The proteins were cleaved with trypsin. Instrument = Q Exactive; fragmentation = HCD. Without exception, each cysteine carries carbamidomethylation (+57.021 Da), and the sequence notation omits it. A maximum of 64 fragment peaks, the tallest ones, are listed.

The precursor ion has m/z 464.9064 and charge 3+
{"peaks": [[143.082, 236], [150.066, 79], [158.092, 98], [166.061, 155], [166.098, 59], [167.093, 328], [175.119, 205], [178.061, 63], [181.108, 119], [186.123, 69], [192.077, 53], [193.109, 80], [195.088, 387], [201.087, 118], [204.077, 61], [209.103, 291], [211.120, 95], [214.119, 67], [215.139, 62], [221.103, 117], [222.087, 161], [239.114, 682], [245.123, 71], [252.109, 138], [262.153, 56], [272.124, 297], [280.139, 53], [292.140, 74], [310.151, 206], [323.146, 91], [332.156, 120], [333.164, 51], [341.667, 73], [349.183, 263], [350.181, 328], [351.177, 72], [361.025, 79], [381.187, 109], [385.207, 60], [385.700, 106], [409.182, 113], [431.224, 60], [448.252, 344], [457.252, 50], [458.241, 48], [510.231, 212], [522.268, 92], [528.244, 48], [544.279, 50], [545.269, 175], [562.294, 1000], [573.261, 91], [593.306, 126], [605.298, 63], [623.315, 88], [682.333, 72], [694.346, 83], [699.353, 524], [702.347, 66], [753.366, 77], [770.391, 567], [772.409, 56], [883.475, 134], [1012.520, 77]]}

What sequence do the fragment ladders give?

Precursor record: m/z 464.9064 | charge 3+ | neutral mass 1391.697 Da.

The y ladder begins at 19.018 (water plus a proton) and is read from the C-terminus:
y1 175.119: +156.101 = R
y2 262.153: +87.034 = S
y3 349.183: +87.030 = S
y4 448.252: +99.069 = V
y5 562.294: +114.042 = N
y6 699.353: +137.059 = H
y7 770.391: +71.038 = A
y8 883.475: +113.084 = L/I
y9 1012.520: +129.045 = E
Remainder from the last y ion to MH+: 380.18 = an unread stretch

b series, read from the N-terminus, starting from a proton (1.007):
b2 239.114: +238.107 = a gap, perhaps H + T
b3 310.151: +71.037 = A
b4 381.187: +71.036 = A
b5 510.231: +129.044 = E
b6 623.315: +113.084 = L/I
b7 694.346: +71.031 = A

That gives [238.107 Da]AAELAHNVSSR; these steps do not settle the rest. I and L are not distinguished.

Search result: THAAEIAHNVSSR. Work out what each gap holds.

- TH: calculated 238.107, observed 238.107
Total: 1391.691 Da calculated, 1391.697 Da from the precursor.

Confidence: strong, 90%
Peak assignments: 143.08 int. AA, 158.09 y1-NH3, 175.12 y1, 181.11 int. HA-CO, 186.12 int. NV-CO, 201.09 int. AE, 209.10 int. HA, 211.12 a2, 214.12 int. NV, 221.10 b2-H2O, 239.11 b2, 245.12 y2-NH3, 252.11 int. HN, 262.15 y2, 272.12 int. AAE, 280.14 int. HAA, 292.14 b3-H2O, 310.15 b3, 323.15 int. AHN, 332.16 y3-NH3, 341.67 y6-NH3(2+), 349.18 y3, 350.18 y6(2+), 351.18 int. HNV, 381.19 b4, 385.21 int. AAEI, 385.70 y7(2+), 409.18 int. HAAE, 431.22 y4-NH3, 448.25 y4, 510.23 b5, 544.28 y5-H2O, 545.27 y5-NH3, 562.29 y5, 623.32 b6, 682.33 y6-NH3, 694.35 b7, 699.35 y6, 753.37 y7-NH3, 770.39 y7, 883.48 y8, 1012.52 y9